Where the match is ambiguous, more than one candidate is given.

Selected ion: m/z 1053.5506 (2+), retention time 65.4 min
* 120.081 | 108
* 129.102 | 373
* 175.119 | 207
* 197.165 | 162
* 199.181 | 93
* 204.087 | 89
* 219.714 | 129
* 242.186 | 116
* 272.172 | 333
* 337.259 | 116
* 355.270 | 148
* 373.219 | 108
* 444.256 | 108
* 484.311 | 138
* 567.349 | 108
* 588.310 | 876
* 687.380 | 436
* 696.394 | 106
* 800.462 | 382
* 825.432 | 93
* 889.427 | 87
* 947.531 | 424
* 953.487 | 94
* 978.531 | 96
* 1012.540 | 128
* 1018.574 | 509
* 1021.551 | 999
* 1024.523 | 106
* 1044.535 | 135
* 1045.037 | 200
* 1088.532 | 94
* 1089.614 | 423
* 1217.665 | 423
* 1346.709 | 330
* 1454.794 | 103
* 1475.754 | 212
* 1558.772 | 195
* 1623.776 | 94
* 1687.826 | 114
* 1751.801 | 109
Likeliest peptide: KLLEM(ox)EEQAAFLVGSATPR
Probability: 0.99
Alternative assignments: n/a
Modifications: oxidation on M5
Precursor mass error: +1.9 ppm
Backbone bonds with an ion: 16 of 18
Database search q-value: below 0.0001
Residues the ladder does not order: K1-L2, G14-S15
Interpreted peaks: imm F = 120.081, y1+ = 175.119, b2+ = 242.186, y2+ = 272.172, b3-H2O+ = 337.259, b3+ = 355.270, y3+ = 373.219, y4+ = 444.256, b4+ = 484.311, b5-CH4SO+ = 567.349, y6+ = 588.310, y7+ = 687.380, b6-CH4SO+ = 696.394, y8+ = 800.462, b7-CH4SO+ = 825.432, b7+ = 889.427, y9+ = 947.531, b8-CH4SO+ = 953.487, y10+ = 1018.574, prec-CH4SO++ = 1021.551, prec-H2O++ = 1044.535, prec-NH3++ = 1045.037, b9+ = 1088.532, y11+ = 1089.614, y12+ = 1217.665, y13+ = 1346.709, b13-CH4SO+ = 1454.794, y14+ = 1475.754, b14-NH3+ = 1558.772, y16-CH4SO+ = 1687.826, y16+ = 1751.801

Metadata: Derived from Homo sapiens. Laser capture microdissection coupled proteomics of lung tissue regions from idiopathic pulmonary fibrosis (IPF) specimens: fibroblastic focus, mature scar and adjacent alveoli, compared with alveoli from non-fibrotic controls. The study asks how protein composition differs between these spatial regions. Sample details: material: lung tissue, laser capture microdissected; clinical group: non-fibrotic control. Proteins were proteolysed with trypsin. Instrument used: Q Exactive HF. Fragmentation used: HCD.